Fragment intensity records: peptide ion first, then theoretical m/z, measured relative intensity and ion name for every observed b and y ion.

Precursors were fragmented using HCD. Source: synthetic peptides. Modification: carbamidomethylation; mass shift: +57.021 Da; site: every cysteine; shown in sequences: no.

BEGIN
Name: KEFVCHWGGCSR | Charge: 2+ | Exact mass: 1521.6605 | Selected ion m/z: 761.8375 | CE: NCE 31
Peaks
175.119   96 y1
258.145   134 b2
262.151   47 y2
405.213   165 b3
422.182   164 y3
430.185   65 y7 2+
479.203   83 y4
504.282   162 b4
510.200   173 y8 2+
536.225   711 y5
559.735   134 y9 2+
633.269   623 y10 2+
664.312   171 b5
697.790   392 y11 2+
722.304   817 y6
801.371   258 b6
859.363   751 y7
987.451   186 b7
1019.393   999 y8
1118.462   393 y9
1265.530   298 y10
1394.573   183 y11
END

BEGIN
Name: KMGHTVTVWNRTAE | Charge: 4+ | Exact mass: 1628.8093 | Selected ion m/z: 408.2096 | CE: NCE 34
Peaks
148.060   999 y1
219.098   161 y2
227.615   93 b4 2+
260.143   37 b2
278.139   250 b5 2+
317.164   24 b3
320.145   37 y3
327.673   235 b6 2+
378.197   487 b7 2+
388.688   11 y6 2+
427.731   113 b8 2+
437.564   39 b11 3+
454.223   253 b4
471.247   31 b12 3+
476.246   239 y4
520.771   16 b9 2+
555.271   165 b5
590.289   615 y5
654.339   63 b6
655.843   12 b11 2+
706.367   16 b12 2+
755.387   123 b7
776.369   90 y6
854.455   24 b8
END

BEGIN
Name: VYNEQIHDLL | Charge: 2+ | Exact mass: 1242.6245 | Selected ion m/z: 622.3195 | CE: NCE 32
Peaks
132.102   144 y1
263.139   421 b2
377.182   125 b3
497.272   999 y4
610.356   225 y5
867.457   218 y7
981.500   789 y8
999.453   96 b8
1144.563   293 y9
END

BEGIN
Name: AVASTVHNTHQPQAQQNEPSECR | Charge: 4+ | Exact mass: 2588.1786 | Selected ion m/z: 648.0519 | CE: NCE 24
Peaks
171.113   122 b2
175.119   8 y1
242.150   20 b3
324.642   288 y5 2+
329.182   6 b4
335.150   37 y2
389.163   4 y6 2+
430.230   2 b5
446.185   6 y7 2+
457.897   3 b13 3+
464.192   21 y3
481.576   17 b14 3+
509.757   8 b10 2+
510.214   10 y8 2+
524.262   47 b15 3+
529.298   5 b6
551.224   77 y4
566.948   37 b16 3+
573.786   52 b11 2+
604.963   81 b17 3+
622.313   3 b12 2+
647.977   324 b18 3+
648.277   999 y5
666.357   6 b7
686.342   86 b13 2+
709.339   18 b20 3+
720.659   2 y18 3+
721.860   131 b14 2+
777.320   64 y6
780.400   3 b8
783.353   6 y20 3+
785.890   299 b15 2+
807.032   35 y21 3+
849.919   234 b16 2+
881.448   3 b9
891.362   72 y7
906.940   143 b17 2+
971.462   169 b18 2+
1018.506   11 b10
1019.421   12 y8
1146.565   40 b11
1371.676   3 b13
1442.714   3 b14
END

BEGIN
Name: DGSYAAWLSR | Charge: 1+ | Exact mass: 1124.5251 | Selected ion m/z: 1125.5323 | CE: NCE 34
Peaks
175.119   288 y1
260.088   44 b3
262.151   65 y2
375.235   59 y3
423.151   31 b4
494.188   132 b5
561.314   57 y4
565.225   215 b6
632.352   45 y5
703.389   26 y6
751.305   104 b7
864.389   67 b8
866.452   34 y7
953.484   19 y8
1010.505   999 y9
END